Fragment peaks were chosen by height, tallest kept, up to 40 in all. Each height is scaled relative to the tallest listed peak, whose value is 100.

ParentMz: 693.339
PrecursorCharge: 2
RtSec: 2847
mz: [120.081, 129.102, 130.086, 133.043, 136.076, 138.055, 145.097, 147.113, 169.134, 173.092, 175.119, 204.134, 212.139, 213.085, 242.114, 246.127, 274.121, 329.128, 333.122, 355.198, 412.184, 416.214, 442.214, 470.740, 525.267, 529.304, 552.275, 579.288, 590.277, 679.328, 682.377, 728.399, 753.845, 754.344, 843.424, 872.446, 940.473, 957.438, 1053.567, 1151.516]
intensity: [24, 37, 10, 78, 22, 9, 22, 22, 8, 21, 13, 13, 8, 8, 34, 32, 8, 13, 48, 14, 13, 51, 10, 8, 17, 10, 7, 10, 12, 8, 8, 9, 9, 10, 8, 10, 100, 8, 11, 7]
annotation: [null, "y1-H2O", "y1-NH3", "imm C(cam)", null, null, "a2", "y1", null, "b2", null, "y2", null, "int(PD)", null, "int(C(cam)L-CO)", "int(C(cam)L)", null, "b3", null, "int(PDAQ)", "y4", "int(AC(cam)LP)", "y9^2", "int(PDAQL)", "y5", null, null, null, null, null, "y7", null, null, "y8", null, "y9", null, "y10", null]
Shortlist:
1. TAC(cam)LPDAQLPDGK (0.99)
Explained intensity: 70%
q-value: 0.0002
Order not fixed by the main ion series: T1-A2, A7-Q8, P10-D11

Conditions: Sampled organism(s): Dicentrarchus labrax. Sample details: material: blood serum. Peptides were generated by digestion with trypsin. Spectrometer: Orbitrap Exploris 480.